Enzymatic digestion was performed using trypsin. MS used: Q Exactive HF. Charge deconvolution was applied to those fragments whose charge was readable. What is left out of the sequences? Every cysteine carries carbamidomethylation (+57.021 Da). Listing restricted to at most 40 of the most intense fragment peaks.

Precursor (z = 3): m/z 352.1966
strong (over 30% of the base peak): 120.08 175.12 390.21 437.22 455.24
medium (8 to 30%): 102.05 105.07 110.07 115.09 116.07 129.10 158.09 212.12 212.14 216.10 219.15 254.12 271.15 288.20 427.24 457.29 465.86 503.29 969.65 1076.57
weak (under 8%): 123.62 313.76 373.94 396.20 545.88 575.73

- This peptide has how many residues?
  The peptide has 9 residues.

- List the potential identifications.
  {"NRPSPISQR": 0.99}

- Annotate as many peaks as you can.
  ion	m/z
y3	390.21
b4	455.24
y1	175.12
b4-H2O	437.22
b2	271.15
SQ internal	216.10
b2-NH3	254.12
a4	427.24
y1-NH3	158.09
y4	503.29

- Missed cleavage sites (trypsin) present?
  Zero missed sites.

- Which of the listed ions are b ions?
  b2 and b4.